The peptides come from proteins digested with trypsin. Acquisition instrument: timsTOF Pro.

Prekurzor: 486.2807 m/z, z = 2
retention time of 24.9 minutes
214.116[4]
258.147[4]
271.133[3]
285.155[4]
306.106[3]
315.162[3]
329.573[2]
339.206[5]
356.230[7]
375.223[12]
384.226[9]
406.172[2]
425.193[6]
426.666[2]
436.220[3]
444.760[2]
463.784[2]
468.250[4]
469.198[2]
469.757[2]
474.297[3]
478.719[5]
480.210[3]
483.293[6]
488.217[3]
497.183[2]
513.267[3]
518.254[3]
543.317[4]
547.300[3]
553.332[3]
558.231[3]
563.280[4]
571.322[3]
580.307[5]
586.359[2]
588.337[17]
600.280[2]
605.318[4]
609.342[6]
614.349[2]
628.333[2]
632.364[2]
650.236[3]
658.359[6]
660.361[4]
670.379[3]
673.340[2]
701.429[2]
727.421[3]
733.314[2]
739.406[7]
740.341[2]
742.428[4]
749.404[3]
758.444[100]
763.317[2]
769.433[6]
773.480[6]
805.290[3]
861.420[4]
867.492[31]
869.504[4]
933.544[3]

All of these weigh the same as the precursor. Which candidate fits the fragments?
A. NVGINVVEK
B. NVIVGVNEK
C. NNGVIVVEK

The answer is NVGINVVEK, option A. Per candidate, the matched b and y ions number 7 for A, 3 for B and 2 for C.

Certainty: firm, 99%
Matched peaks: 375.223 (y3+), 474.297 (y4+), 588.337 (y5+), 701.429 (y6+), 758.444 (y7+), 214.116 (b2+), 384.226 (b4+), 258.147 (y2-H2O+), 580.307 (b6-NH3+), 356.230 (a4+), 285.155 (int. GIN)